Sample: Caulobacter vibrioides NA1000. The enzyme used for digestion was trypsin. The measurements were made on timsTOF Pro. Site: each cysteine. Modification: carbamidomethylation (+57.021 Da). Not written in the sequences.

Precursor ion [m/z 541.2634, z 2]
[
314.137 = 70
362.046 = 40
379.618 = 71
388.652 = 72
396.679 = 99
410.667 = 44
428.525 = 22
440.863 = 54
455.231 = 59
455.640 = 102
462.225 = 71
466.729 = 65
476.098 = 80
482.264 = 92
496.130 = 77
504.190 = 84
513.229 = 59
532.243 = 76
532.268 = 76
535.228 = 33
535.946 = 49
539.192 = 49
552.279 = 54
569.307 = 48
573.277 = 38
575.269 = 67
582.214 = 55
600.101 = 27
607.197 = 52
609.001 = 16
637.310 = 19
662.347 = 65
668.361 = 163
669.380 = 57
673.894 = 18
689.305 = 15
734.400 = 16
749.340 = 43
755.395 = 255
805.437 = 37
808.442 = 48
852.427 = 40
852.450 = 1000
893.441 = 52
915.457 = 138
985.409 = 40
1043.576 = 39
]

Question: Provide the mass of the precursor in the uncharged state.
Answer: 1080.512 Da = 2 × (m/z − 1.00728).

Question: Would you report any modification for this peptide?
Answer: No, none.

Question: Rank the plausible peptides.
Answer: GGDPSVSYTAK [0.99]

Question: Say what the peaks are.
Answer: 852.450 -> y8, 755.395 -> y7, 668.361 -> y6, 482.264 -> y4, 513.229 -> b6

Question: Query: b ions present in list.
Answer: b6.

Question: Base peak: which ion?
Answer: mz=852.450; ion=y8; description=the last 8 residues (PSVSYTAK), charge 1+

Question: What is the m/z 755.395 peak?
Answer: The annotation at m/z 755.395 is y7, which stands for the last 7 residues (SVSYTAK), charge 1+.

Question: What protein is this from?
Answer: Phosphoribosyl-ATP pyrophosphatase (hisE, B8GW16), residues 21 to 31.